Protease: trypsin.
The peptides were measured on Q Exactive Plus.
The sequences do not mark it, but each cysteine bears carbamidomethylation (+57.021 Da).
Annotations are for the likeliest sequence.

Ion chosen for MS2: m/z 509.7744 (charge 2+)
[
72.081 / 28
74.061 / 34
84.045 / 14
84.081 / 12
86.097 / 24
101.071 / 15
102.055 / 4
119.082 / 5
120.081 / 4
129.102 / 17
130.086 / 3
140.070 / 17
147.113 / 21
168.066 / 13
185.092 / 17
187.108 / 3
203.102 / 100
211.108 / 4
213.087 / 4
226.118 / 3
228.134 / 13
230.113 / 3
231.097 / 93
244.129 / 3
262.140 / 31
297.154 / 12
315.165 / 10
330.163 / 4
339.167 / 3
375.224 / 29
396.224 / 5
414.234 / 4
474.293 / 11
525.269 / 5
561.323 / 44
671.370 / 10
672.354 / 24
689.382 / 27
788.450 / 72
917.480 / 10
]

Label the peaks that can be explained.
y(1) at 147.113 | y(2) at 262.140 | y(3) at 375.224 | y(4) at 474.293 | y(5) at 561.323 | y(6) at 689.382 | y(7) at 788.450 | b(2) at 231.097 | b(3) at 330.163 | y(1)-H2O at 129.102 | y(1)-NH3 at 130.086 | y(2)-H2O at 244.129 | y(6)-H2O at 671.370 | y(6)-NH3 at 672.354 | b(2)-H2O at 213.087 | a(1) at 74.061 | a(2) at 203.102 | int SV at 187.108 | int VQ at 228.134 | int VQS-H2O at 297.154 | int VQS at 315.165 | int VQSV at 414.234 | Imm-V at 72.081 | Imm-Q-NH3 at 84.045 | Imm-K-NH3 at 84.081 | Imm-L/I at 86.097 | Imm-Q at 101.071

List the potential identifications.
1. TQ[Deamidated]VQSVIDK	confident

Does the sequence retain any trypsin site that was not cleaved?
None present.

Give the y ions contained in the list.
y1, y2, y3, y4, y5, y6 and y7.

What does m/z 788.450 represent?
The ion y(7) accounts for m/z 788.450: the last 7 residues (VQSVIDK), charge 1+.

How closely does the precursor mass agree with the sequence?
The computed m/z is 509.7744; the error is therefore 0.0 ppm.